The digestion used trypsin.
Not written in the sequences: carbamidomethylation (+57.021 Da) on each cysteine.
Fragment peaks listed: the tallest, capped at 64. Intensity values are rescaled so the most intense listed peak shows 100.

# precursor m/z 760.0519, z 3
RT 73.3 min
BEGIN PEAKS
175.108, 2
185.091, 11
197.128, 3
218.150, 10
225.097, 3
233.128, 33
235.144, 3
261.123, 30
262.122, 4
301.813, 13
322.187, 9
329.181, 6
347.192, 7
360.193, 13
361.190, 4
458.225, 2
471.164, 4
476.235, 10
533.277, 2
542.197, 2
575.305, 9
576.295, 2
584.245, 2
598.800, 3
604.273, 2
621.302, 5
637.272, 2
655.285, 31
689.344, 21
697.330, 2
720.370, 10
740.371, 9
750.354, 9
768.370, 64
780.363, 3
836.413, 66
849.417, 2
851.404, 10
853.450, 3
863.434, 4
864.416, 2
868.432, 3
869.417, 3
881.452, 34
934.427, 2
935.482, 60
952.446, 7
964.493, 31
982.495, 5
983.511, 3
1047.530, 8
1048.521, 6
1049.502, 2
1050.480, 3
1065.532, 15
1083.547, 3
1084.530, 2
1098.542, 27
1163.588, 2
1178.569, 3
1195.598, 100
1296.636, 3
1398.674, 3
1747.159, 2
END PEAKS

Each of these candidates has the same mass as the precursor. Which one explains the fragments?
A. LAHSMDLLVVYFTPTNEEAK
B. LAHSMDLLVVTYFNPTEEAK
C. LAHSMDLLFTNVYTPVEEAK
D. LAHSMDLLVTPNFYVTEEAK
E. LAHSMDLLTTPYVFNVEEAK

Best fit: E
For the b and y ions, the match counts are 9 for A, 9 for B, 10 for C, 10 for D and 16 for E.

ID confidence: 0.99
Peak assignments: 218.15 -> y2; 225.10 -> HS internal; 233.13 -> PY-CO internal; 261.12 -> PY internal; 322.19 -> b3; 329.18 -> y3-H2O; 347.19 -> y3; 360.19 -> PYV internal; 458.23 -> y4-H2O; 471.16 -> HSMD internal; 476.24 -> y4; 533.28 -> b10-H2O 2+; 575.31 -> y5; 621.30 -> PYVFN internal; 637.27 -> b6-H2O; 655.29 -> b6; 689.34 -> y6; 720.37 -> PYVFNV internal; 740.37 -> a7; 750.35 -> b7-H2O; 768.37 -> b7; 836.41 -> y7; 863.43 -> b8-H2O; 881.45 -> b8; 935.48 -> y8; 964.49 -> b9-H2O; 982.50 -> b9; 1065.53 -> b10-H2O; 1083.55 -> b10; 1098.54 -> y9; 1178.57 -> y10-NH3; 1195.60 -> y10; 1296.64 -> y11